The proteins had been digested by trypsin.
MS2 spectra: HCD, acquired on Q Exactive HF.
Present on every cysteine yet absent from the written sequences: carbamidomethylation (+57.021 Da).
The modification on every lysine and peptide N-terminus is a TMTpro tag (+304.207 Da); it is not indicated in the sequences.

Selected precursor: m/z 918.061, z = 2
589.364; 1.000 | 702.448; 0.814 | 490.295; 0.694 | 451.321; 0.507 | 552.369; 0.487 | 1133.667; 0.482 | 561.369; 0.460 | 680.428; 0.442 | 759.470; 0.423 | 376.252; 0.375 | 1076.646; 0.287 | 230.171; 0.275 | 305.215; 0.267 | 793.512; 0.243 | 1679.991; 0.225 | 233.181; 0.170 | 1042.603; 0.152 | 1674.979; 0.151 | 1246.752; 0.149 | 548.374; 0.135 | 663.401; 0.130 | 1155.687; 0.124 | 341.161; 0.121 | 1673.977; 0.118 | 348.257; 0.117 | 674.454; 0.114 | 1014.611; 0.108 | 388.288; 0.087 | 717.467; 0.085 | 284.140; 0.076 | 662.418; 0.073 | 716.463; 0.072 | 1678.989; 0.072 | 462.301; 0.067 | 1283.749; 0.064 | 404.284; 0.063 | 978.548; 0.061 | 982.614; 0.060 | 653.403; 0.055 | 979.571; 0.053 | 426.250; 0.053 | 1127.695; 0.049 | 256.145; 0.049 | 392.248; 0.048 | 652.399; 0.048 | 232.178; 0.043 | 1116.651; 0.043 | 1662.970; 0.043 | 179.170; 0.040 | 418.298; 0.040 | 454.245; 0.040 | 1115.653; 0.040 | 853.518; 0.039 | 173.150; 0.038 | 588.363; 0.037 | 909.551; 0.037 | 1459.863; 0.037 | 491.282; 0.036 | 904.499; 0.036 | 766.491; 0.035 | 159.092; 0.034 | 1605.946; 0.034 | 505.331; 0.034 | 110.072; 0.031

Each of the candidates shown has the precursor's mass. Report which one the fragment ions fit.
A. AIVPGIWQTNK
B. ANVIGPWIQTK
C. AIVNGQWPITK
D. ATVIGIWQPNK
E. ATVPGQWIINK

Answer: B, ANVIGPWIQTK.

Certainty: 99%
Fragment ions: imm W = 159.092 | int. PW-28 = 256.145 | int. PW = 284.140 | whole tag = 305.215 | int. GPW = 341.161 | a1 = 348.257 | b1 = 376.252 | y1 = 451.321 | int. IGPW = 454.245 | a2 = 462.301 | b2 = 490.295 | y2 = 552.369 | a3 = 561.369 | b3 = 589.364 | y3-18 = 662.418 | y3-17 = 663.401 | a4 = 674.454 | y3 = 680.428 | b4 = 702.448 | b5 = 759.470 | y4 = 793.512 | precursor-17^2 = 909.551 | a7 = 1014.611 | b7 = 1042.603 | y6 = 1076.646 | y7-18 = 1115.653 | y7-18 isotope = 1116.651 | a8 = 1127.695 | y7 = 1133.667 | b8 = 1155.687 | y8 = 1246.752 | b9 = 1283.749 | y10 = 1459.863